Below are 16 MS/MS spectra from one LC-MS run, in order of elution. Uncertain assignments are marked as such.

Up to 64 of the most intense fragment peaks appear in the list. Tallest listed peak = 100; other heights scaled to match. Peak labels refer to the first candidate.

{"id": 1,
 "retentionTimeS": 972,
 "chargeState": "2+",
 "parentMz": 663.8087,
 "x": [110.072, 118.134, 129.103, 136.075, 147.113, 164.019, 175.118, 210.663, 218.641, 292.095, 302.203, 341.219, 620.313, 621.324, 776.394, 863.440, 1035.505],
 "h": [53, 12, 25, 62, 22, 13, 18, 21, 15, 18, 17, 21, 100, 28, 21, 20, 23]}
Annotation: 620.313 -> y5, 136.075 -> Y immonium, 1035.505 -> y10, 776.394 -> y7, 863.440 -> y8, 292.095 -> b3, 175.118 -> y1
Peptide call: SGM(+15.99)ATSGVPANYR (confidence 90%)

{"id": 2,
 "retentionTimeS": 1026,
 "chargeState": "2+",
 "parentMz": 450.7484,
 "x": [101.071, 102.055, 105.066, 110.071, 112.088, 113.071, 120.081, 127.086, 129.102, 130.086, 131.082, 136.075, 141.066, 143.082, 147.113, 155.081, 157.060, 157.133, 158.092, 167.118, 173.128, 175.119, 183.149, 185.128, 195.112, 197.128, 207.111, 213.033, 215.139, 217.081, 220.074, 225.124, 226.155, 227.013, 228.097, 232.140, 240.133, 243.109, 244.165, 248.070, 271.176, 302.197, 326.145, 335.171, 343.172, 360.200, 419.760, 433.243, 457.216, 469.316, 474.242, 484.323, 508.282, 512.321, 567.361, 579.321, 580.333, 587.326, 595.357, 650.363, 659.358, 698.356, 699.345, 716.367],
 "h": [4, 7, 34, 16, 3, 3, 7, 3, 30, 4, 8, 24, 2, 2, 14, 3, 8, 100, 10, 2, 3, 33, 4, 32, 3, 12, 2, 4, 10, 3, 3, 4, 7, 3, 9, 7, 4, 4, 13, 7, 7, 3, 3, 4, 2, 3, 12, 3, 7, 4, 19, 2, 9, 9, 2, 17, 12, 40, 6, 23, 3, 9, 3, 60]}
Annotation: 157.133 -> a2, 716.367 -> y6, 587.326 -> y5, 175.119 -> y1, 185.128 -> b2, 474.242 -> y4, 158.092 -> y1-NH3, 698.356 -> y6-H2O, 232.140 -> y2, 102.055 -> E immonium, 457.216 -> y4-NH3, 101.071 -> Q immonium, 243.109 -> internal NQ, 360.200 -> y3, 112.088 -> R-NH3 immonium, 699.345 -> y6-NH3, 343.172 -> y3-NH3, 167.118 -> b2-H2O
Peptide call: AIELNQGR (confidence 99%)

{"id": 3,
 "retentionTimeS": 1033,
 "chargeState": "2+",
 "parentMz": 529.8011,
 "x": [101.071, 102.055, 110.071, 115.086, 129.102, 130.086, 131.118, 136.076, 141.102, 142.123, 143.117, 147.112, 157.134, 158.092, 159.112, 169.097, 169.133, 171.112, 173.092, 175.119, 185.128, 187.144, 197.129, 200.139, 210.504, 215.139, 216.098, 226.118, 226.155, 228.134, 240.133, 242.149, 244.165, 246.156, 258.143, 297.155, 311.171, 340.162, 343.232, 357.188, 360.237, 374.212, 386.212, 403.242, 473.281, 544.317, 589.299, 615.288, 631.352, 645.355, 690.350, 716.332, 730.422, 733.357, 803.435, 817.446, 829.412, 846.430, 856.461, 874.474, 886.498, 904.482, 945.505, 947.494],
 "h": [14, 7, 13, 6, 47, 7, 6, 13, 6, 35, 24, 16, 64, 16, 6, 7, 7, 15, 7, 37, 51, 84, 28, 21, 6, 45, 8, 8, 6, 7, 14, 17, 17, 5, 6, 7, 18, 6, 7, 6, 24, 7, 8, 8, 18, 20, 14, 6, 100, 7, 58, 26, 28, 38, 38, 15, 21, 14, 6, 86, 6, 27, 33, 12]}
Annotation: 631.352 -> y6, 874.474 -> y9, 157.134 -> a2, 185.128 -> b2, 175.119 -> y1, 945.505 -> y10, 730.422 -> y7, 544.317 -> y5, 473.281 -> y4, 311.171 -> b4-H2O, 242.149 -> b3, 158.092 -> y1-NH3, 817.446 -> y8, 101.071 -> Q immonium, 240.133 -> internal VSA-H2O, 216.098 -> internal AGS, 374.212 -> y3, 258.143 -> internal VSA, 856.461 -> y9-H2O, 357.188 -> y3-NH3, 246.156 -> y2
Peptide call: LAGSVSAVQAR (confidence 99%)

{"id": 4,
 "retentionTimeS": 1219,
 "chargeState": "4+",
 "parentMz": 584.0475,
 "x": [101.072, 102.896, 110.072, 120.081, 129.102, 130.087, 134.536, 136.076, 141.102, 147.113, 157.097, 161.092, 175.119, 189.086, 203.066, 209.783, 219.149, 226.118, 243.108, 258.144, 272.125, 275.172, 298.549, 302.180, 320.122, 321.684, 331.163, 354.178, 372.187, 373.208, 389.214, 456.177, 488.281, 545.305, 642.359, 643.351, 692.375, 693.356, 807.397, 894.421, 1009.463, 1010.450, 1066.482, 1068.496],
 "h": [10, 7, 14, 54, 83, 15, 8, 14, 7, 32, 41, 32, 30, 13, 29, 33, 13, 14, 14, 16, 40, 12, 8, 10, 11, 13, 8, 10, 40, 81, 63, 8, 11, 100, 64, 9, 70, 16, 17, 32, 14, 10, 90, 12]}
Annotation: 129.102 -> y1-H2O, 642.359 -> y5, 389.214 -> y3, 120.081 -> F immonium, 372.187 -> y3-NH3, 147.113 -> y1, 258.144 -> y2-NH3, 130.087 -> y1-NH3, 226.118 -> b2-NH3, 321.684 -> y5 2+, 275.172 -> y2, 488.281 -> y8 2+, 101.072 -> Q immonium
Peptide call: KNAPFAMATVDPDFSVRPNQK (confidence 90%)

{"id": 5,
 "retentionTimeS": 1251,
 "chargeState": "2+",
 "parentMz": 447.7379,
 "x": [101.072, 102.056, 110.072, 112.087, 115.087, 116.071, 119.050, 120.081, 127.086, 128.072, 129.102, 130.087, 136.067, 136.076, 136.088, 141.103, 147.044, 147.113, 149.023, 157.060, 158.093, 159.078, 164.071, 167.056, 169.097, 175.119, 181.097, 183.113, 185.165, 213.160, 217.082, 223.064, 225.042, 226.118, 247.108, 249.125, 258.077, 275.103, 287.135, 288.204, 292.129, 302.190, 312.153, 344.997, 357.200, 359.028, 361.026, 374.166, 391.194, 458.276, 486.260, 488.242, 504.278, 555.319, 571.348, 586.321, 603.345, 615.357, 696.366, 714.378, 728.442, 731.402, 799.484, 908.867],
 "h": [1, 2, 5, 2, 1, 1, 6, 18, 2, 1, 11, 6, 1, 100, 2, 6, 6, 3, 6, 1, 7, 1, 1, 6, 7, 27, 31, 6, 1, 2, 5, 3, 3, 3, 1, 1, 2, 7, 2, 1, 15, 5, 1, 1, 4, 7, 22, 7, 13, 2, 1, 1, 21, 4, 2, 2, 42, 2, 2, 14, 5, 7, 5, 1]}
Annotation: 136.076 -> Y immonium, 603.345 -> y5, 175.119 -> y1, 504.278 -> b4, 292.129 -> b2, 714.378 -> y6-NH3, 391.194 -> b3, 731.402 -> y6, 275.103 -> b2-NH3, 374.166 -> b3-NH3, 158.093 -> y1-NH3, 217.082 -> internal SE, 357.200 -> y6-H2O 2+, 287.135 -> y2-NH3, 586.321 -> y5-NH3, 213.160 -> internal VL, 112.087 -> R-NH3 immonium, 102.056 -> E immonium, 486.260 -> y4-H2O, 101.072 -> Q immonium, 185.165 -> internal VL-CO
Peptide call: YQVLSER (confidence 99%)

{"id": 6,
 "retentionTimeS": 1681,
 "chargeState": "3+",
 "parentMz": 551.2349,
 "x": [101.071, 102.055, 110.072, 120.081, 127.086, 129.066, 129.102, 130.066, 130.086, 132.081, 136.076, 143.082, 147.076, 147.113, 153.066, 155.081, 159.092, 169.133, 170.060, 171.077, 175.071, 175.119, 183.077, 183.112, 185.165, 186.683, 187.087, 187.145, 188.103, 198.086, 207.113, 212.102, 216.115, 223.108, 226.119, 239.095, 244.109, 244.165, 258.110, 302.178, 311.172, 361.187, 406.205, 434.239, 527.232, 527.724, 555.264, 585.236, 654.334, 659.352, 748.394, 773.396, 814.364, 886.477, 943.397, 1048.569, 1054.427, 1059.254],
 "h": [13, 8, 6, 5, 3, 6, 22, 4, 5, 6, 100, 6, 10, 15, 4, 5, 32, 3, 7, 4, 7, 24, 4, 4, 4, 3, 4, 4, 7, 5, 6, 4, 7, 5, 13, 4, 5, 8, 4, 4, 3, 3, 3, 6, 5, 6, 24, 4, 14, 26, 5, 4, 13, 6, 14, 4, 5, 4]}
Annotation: 136.076 -> Y immonium, 159.092 -> W immonium, 555.264 -> y5, 175.119 -> y1, 654.334 -> y6, 943.397 -> y8, 814.364 -> y7, 101.071 -> Q immonium, 147.076 -> a2, 102.055 -> E immonium, 216.115 -> internal GW-CO, 175.071 -> b2, 527.724 -> y9-NH3 2+, 110.072 -> H immonium, 244.109 -> internal GW, 1054.427 -> y9-NH3, 527.232 -> y9-H2O 2+, 258.110 -> internal QE, 361.187 -> y3
Peptide call: SSYGWQEC(+57.02)VGHADR (confidence 99%)

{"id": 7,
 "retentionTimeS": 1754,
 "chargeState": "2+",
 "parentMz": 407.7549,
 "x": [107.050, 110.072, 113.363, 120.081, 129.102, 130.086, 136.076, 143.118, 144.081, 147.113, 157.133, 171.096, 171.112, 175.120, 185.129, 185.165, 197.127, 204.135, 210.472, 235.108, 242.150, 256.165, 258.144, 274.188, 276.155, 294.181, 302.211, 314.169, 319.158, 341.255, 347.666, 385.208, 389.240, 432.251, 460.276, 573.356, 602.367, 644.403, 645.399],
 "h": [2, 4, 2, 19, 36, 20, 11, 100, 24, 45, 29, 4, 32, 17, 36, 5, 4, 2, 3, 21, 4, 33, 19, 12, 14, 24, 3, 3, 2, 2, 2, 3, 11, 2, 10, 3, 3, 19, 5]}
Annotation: 143.118 -> a2, 147.113 -> y1, 185.129 -> internal AL, 129.102 -> y1-H2O, 256.165 -> internal ALA, 171.112 -> b2, 157.133 -> internal AL-CO, 130.086 -> y1-NH3, 644.403 -> y6, 258.144 -> y2-H2O, 276.155 -> y2, 389.240 -> y3, 460.276 -> y4, 242.150 -> b3, 314.169 -> internal AIE, 573.356 -> y5
Peptide call: AVALAIEK (confidence 99%)

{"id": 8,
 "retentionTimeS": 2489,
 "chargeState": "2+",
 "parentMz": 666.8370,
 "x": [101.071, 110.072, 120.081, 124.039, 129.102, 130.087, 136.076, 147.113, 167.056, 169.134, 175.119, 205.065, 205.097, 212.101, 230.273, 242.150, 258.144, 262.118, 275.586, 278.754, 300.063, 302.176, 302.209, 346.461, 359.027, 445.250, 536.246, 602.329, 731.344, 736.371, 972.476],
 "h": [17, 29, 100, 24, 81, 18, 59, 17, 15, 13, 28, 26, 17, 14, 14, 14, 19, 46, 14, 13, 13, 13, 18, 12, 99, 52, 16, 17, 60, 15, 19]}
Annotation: 120.081 -> F immonium, 731.344 -> y7, 445.250 -> y4, 262.118 -> b3, 175.119 -> y1, 972.476 -> y9, 101.071 -> Q immonium, 602.329 -> b6, 205.097 -> b2
Peptide call: GFGVLQGNDGNVR (confidence 99%)

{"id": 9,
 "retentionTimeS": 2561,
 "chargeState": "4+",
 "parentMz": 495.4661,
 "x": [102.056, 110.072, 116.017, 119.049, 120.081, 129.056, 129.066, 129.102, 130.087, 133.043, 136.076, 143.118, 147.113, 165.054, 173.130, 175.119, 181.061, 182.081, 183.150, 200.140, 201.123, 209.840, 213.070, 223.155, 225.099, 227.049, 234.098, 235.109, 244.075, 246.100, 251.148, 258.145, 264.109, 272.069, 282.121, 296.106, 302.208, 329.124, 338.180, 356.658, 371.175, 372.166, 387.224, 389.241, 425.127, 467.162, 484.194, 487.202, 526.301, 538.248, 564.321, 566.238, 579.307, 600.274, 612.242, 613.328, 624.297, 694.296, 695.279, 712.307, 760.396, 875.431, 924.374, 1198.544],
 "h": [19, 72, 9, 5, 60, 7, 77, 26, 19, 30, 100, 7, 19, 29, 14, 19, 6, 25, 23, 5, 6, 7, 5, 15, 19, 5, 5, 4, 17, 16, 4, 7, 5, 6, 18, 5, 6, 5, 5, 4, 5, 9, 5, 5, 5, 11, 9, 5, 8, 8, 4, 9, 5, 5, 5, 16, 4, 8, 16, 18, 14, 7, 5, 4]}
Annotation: 136.076 -> Y immonium, 110.072 -> H immonium, 120.081 -> F immonium, 133.043 -> C(cam) immonium, 129.102 -> y1-H2O, 130.087 -> y1-NH3, 147.113 -> y1, 102.056 -> a1, 282.121 -> internal GSH, 613.328 -> y5, 760.396 -> y6, 372.166 -> internal FSH, 526.301 -> y4, 258.145 -> y2-H2O, 875.431 -> y7, 272.069 -> b2-H2O, 264.109 -> internal GSH-H2O, 389.241 -> y3, 371.175 -> internal PLC(+57.02), 1198.544 -> y9
Peptide call: EC(+57.02)GSHPLC(+57.02)YDFSHIEK (confidence 90%)

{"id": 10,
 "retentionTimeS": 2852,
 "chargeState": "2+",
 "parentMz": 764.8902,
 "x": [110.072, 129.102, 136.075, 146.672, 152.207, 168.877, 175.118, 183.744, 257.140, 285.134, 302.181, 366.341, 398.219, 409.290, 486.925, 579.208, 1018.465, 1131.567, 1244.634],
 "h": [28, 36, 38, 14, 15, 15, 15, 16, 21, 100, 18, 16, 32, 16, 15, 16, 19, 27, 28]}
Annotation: 285.134 -> b2, 398.219 -> b3, 110.072 -> H immonium, 1244.634 -> y11, 1131.567 -> y10, 257.140 -> a2, 1018.465 -> y9, 175.118 -> y1
Peptide call: FHLIASAEDQELR (confidence 90%)

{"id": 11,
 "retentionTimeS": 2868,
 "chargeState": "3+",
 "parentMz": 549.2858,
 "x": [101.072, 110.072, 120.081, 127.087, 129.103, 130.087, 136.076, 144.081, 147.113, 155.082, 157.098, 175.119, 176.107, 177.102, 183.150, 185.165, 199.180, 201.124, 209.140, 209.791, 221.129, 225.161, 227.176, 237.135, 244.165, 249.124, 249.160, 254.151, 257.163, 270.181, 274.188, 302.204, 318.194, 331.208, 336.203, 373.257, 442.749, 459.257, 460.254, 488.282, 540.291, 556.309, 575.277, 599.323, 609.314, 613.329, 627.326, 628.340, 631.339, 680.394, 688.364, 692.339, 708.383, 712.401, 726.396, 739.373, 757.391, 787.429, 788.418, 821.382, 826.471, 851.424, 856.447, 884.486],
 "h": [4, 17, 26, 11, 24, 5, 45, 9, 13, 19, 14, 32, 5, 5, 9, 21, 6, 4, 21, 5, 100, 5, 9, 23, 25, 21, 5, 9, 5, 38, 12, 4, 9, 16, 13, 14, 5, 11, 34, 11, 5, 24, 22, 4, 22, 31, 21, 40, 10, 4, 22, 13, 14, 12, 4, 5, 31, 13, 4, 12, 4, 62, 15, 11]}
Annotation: 628.340 -> y6-CH4SO, 175.119 -> y1, 120.081 -> F immonium, 237.135 -> b2, 609.314 -> b6-H2O, 627.326 -> b6, 209.140 -> a2, 110.072 -> H immonium, 856.447 -> y8-CH4SO, 708.383 -> b7-H2O, 373.257 -> y3, 336.203 -> b3, 692.339 -> y6, 274.188 -> y2, 821.382 -> y7, 488.282 -> y4, 318.194 -> b3-H2O, 540.291 -> b5, 257.163 -> y2-NH3, 726.396 -> b7
Peptide call: HVVFGSVVEGM(+15.99)DVVR (confidence 99%)
Apparently also in the isolation window: TFYLDEGVR, 2+, precursor 550.27. Ions: 249.124 -> b2, 331.208 -> y3, 460.254 -> y4, 575.277 -> y5, 688.364 -> y6, 851.424 -> y7

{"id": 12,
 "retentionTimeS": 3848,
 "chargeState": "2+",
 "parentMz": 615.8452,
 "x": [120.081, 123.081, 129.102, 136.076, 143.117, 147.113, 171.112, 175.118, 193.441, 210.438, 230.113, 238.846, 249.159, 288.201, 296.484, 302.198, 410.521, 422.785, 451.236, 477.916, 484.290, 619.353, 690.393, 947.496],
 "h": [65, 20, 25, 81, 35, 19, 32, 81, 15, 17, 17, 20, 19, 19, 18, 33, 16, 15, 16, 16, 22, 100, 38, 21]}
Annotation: 619.353 -> y5, 136.076 -> Y immonium, 175.118 -> y1, 690.393 -> y6, 143.117 -> a2, 171.112 -> b2, 947.496 -> y8, 288.201 -> y2
Peptide call: GILEQAPAYLR (confidence 99%)

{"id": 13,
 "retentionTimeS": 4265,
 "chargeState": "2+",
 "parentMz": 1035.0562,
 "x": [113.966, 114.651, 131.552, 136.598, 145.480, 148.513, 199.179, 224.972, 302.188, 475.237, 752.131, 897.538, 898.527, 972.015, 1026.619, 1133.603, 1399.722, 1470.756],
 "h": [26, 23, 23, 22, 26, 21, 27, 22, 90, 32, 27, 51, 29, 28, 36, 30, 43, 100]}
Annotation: 1470.756 -> y13, 897.538 -> y7, 1399.722 -> y12, 475.237 -> y3, 199.179 -> a2
Peptide call: LLSEGVAGSDDKPLVIWNR (confidence 60%)

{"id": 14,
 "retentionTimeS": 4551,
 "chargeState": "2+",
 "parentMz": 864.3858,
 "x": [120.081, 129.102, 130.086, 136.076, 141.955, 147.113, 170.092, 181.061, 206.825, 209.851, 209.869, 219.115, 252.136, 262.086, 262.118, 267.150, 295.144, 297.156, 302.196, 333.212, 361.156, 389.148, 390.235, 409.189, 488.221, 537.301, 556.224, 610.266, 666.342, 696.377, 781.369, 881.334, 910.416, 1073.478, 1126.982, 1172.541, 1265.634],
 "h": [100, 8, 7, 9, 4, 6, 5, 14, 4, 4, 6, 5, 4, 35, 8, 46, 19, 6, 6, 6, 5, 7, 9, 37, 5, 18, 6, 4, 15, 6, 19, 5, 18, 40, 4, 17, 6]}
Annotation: 120.081 -> F immonium, 267.150 -> a2, 1073.478 -> y9, 409.189 -> b3, 262.086 -> internal NM(+15.99), 295.144 -> b2, 781.369 -> y7, 910.416 -> y8, 537.301 -> y5, 1172.541 -> y10, 666.342 -> y6, 390.235 -> y4, 136.076 -> Y immonium, 262.118 -> internal FN, 129.102 -> y1-H2O, 130.086 -> y1-NH3, 333.212 -> y3, 147.113 -> y1, 556.224 -> b4, 361.156 -> internal NM(+15.99)V
Peptide call: FFNM(+15.99)VYEDEFGSVK (confidence 99%)

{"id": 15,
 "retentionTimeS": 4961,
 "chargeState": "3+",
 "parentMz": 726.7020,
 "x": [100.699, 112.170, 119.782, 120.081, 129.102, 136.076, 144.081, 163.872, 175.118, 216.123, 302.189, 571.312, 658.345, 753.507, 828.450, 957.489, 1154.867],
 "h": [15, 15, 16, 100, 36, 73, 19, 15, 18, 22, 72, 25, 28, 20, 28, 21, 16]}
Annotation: 120.081 -> F immonium, 658.345 -> y6, 828.450 -> y8, 571.312 -> y5, 957.489 -> y9, 175.118 -> y1
Peptide call: KFIVEEFC(+57.02)PAEGISPEGLR (confidence 90%)

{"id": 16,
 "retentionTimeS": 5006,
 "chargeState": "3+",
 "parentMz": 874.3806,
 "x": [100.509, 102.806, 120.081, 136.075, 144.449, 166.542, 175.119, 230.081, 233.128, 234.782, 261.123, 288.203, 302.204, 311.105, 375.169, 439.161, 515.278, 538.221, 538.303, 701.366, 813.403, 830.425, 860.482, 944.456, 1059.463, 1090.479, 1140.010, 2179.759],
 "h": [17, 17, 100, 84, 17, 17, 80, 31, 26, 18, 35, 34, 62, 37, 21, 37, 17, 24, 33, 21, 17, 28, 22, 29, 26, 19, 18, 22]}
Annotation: 120.081 -> F immonium, 136.075 -> Y immonium, 175.119 -> y1, 311.105 -> b2, 439.161 -> b3, 261.123 -> internal PY, 288.203 -> y2, 538.303 -> y4, 944.456 -> y7, 1059.463 -> y8, 233.128 -> internal PY-CO, 701.366 -> y5, 375.169 -> b3-CH4SO
Peptide call: YM(+15.99)QVLEPYFNNM(+15.99)DDQYSYLR (confidence 90%)

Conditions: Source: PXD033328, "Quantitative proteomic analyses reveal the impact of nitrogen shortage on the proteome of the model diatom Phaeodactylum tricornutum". The sample was taken from Phaeodactylum tricornutum. Recorded for this sample: strain: Pt1 CCMP2561; material: cells; time: 7 days. Protein cleavage by trypsin. Fragmentation: HCD; instrument: Q Exactive HF.